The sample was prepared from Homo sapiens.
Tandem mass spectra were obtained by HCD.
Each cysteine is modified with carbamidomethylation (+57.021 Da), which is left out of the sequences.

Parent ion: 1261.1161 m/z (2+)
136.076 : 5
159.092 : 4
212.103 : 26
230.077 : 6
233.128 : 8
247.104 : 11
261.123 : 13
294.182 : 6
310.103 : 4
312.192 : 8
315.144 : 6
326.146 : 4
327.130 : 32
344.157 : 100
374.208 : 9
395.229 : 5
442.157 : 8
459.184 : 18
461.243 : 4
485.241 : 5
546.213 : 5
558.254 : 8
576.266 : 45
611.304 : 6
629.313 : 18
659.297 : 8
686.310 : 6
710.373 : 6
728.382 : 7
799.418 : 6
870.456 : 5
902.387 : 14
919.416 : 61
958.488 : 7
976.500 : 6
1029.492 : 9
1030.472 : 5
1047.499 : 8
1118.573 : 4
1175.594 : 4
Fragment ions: 136.076 immonium Y | 159.092 immonium W | 212.103 PN internal | 230.077 y2-NH3 | 233.128 PY-CO internal | 247.104 y2 | 261.123 PY internal | 294.182 TPL-H2O internal | 312.192 TPL internal | 315.144 WQ internal | 326.146 y3-H2O | 327.130 y3-NH3 | 344.157 y3 | 374.208 PYL internal | 442.157 y4-NH3 | 459.184 y4 | 461.243 PYLS internal | 546.213 y5 | 576.266 PYLSD internal | 629.313 PLTTTD internal | 659.297 y6 | 902.387 y8-NH3 | 919.416 y8 | 958.488 b9-H2O | 976.500 b9 | 1118.573 b11 | 1175.594 b12
Interpretation: FTPLTTTDVAAGLWQPYLSDPNN
Estimated confidence: fairly confident, 90%
Modified residues: none | Molecular formula: C115H169N27O37 | Precursor mass error: +0.1 ppm | Bond coverage: 9 of 22 | Taxon: Homo sapiens | Observed mass: 2520.218 Da